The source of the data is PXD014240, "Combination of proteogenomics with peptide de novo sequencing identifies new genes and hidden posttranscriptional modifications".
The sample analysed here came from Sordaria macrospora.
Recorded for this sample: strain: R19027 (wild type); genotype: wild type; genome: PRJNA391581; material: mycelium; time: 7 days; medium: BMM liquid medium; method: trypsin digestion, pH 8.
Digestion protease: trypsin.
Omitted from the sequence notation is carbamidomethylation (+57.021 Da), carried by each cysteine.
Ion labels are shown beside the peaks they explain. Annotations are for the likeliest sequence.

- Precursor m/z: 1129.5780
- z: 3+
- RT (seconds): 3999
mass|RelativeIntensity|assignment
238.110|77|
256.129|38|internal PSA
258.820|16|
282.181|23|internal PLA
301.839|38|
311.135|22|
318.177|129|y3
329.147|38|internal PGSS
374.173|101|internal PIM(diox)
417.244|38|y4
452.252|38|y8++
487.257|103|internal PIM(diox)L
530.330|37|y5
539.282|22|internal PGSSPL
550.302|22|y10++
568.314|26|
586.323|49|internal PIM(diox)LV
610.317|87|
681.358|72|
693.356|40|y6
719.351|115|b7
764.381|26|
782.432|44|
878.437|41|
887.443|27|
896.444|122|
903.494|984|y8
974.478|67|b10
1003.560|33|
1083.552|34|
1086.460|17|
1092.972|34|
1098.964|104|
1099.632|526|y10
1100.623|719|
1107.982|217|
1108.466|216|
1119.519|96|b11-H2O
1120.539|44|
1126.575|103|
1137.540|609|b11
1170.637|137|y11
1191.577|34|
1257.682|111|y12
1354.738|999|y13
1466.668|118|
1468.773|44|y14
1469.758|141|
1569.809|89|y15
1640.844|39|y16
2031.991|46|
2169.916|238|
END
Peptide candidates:
* VKESTSSPSAYPGSSPLAATNPSAPVPIM(diox)LVGNK (prob. 40%)
Precursor neutral mass: 3385.712 Da